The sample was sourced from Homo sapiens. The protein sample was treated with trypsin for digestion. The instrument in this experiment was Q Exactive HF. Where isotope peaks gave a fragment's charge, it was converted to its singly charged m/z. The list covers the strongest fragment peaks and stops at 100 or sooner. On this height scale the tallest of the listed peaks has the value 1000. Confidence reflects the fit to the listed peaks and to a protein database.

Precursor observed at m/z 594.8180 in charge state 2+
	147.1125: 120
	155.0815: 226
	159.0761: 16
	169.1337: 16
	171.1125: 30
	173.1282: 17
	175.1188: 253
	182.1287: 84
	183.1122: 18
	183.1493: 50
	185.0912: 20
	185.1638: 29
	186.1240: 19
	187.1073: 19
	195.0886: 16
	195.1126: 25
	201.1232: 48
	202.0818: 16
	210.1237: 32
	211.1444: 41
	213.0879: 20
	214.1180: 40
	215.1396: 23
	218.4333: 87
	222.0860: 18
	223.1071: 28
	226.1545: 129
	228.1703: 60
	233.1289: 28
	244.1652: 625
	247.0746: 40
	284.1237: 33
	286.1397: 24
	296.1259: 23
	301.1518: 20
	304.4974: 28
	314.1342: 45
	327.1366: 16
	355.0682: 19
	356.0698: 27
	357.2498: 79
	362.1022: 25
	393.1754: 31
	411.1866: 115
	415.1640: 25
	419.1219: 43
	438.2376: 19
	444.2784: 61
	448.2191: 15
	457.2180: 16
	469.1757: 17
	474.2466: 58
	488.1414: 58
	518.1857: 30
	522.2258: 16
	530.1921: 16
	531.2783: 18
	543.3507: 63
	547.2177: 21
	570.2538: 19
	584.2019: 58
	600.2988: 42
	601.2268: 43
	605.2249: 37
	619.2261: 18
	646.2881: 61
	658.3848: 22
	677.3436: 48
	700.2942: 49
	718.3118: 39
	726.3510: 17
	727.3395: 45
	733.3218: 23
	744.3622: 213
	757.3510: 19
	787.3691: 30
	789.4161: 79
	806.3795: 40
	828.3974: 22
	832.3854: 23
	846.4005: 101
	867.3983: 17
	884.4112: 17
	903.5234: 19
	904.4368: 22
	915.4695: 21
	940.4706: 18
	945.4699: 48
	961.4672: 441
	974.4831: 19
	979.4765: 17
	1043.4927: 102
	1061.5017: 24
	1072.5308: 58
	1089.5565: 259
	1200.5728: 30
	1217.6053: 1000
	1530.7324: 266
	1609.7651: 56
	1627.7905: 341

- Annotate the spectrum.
  147.1125 -> y1+, 211.1444 -> b2-NH3+, 226.1545 -> y2-H2O+, 228.1703 -> b2+, 244.1652 -> y2+, 301.1518 -> int(KGD), 357.2498 -> y3+, 362.1022 -> int(DMD), 419.1219 -> int(GDMD), 444.2784 -> y4+, 543.3507 -> y5+, 646.2881 -> b6+, 658.3848 -> y6+, 727.3395 -> b7-H2O+, 789.4161 -> y7+, 832.3854 -> b8+, 904.4368 -> y8+, 945.4699 -> b9+, 961.4672 -> y9+, 1072.5308 -> y10-NH3+, 1089.5565 -> y10+

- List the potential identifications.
  VKGDMDVSLPK
Estimated confidence: very strong
Lower-ranked matches: none in contention